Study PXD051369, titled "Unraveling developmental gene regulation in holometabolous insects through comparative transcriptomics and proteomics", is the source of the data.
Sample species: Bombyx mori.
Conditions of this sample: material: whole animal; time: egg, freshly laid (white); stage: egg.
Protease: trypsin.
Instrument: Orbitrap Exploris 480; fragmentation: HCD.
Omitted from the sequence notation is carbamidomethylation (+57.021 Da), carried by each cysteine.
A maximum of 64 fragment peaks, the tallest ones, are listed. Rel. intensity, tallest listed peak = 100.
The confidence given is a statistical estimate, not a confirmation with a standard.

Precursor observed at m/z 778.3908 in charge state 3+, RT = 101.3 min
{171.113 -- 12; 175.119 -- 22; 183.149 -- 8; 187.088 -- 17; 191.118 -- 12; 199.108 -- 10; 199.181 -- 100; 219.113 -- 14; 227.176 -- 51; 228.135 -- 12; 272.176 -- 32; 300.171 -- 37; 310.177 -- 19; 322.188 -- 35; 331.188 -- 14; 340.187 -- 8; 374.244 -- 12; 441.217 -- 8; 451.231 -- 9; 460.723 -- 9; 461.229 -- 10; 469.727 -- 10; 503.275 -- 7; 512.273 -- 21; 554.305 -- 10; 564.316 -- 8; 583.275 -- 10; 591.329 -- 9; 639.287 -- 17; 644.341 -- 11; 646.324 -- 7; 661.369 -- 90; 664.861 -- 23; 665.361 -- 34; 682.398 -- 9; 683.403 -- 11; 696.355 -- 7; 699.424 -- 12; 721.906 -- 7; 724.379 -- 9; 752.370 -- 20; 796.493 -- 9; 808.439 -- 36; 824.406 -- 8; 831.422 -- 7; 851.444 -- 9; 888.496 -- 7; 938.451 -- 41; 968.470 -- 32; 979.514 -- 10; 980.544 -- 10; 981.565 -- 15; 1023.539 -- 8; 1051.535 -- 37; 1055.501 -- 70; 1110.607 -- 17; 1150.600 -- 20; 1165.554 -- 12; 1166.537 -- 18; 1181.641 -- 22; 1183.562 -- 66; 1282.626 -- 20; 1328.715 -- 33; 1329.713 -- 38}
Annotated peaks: y(1) +R = 175.119, y(2) +F = 322.188, y(3) +E = 451.231, y(4) +L = 564.316, y(5) +P = 661.369, y(5)++ = 331.188, y(6) +F = 808.439, y(7) +C = 968.470, y(8) +S = 1055.501, y(9) +Q = 1183.562, y(10) +V = 1282.626, b(2) +LW = 300.171, b(7) = 824.406, b(8) +N = 938.451, b(8)++ = 469.727, b(9) +I = 1051.535, b(10) +V = 1150.600, y(5)-NH3 = 644.341, y(9)-H2O = 1165.554, y(9)-NH3 = 1166.537, y(9)-H2O++ = 583.275, b(8)-H2O++ = 460.723, a(2) = 272.176, a(9) = 1023.539, int NI = 228.135, int PLE = 340.187
ID: LWTTGHQNIVQSCFPLEFR
Confidence in the match: 99%
Competing matches: none close
Modified residues: only the fixed ones | Chemical formula: C106H157N29O29S | Calculated monoisotopic mass: 2332.1423 Da | Mass error: +3.6 ppm | Share of listed intensity explained: 51% | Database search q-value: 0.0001 | Neutral mass: 2332.151 Da | Order not fixed by the main ion series: L1-W2, T3-Q7
Likely interfering peptide: LIFAENAIKLMYK (2+, m/z 777.44): b(2) = 227.176, y(2) = 310.177, b(3) = 374.244, y(3) = 441.217, y(4) = 554.305, y(5) = 682.398